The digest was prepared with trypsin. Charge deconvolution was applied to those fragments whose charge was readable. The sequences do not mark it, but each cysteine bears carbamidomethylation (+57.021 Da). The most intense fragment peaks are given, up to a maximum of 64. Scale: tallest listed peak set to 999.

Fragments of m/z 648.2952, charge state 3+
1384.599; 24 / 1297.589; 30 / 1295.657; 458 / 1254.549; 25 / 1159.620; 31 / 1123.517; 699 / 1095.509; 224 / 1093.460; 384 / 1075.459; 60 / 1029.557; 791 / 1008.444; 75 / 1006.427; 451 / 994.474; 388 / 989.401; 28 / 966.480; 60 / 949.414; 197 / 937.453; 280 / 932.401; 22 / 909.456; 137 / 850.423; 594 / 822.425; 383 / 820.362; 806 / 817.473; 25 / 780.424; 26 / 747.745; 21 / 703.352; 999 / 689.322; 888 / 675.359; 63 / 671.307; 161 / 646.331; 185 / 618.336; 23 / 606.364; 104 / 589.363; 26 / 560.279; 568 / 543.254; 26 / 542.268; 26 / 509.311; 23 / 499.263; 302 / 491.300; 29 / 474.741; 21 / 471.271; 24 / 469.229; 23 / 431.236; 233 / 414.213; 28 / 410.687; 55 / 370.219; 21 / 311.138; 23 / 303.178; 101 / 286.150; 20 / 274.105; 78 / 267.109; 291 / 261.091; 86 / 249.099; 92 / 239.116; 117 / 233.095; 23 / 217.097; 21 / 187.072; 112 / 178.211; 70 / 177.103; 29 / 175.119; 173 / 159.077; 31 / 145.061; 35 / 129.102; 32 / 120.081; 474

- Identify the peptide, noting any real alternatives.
  RVNEFGFSGEMEEQQR
Assignment confidence: almost certain
Not ruled out: none found

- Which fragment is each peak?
  y1 +R = 175.119; y2 +Q = 303.178; y3 +Q = 431.236; y4 +E = 560.279; y5 +E = 689.322; y6 +M = 820.362; y6(2+) = 410.687; y8 +GE = 1006.427; y9 +S = 1093.460; b3 +RVN = 370.219; b4 +E = 499.263; b5 +F = 646.331; b6 +G = 703.352; b7 +F = 850.423; b8 +S = 937.453; b8(2+) = 469.229; b9 +G = 994.474; b10 +E = 1123.517; b11 +M = 1254.549; y2-NH3 = 286.150; y3-NH3 = 414.213; y4-H2O = 542.268; y4-NH3 = 543.254; y5-H2O = 671.307; y8-NH3 = 989.401; b2-NH3(2+) = 120.081; b3-NH3(2+) = 177.103; a4 = 471.271; a5 = 618.336; a6 = 675.359; a7 = 822.425; a8 = 909.456; a9 = 966.480; int SG = 145.061; int GE-CO = 159.077; int GE = 187.072; int EM-CO = 233.095; int EM = 261.091; int SGE = 274.105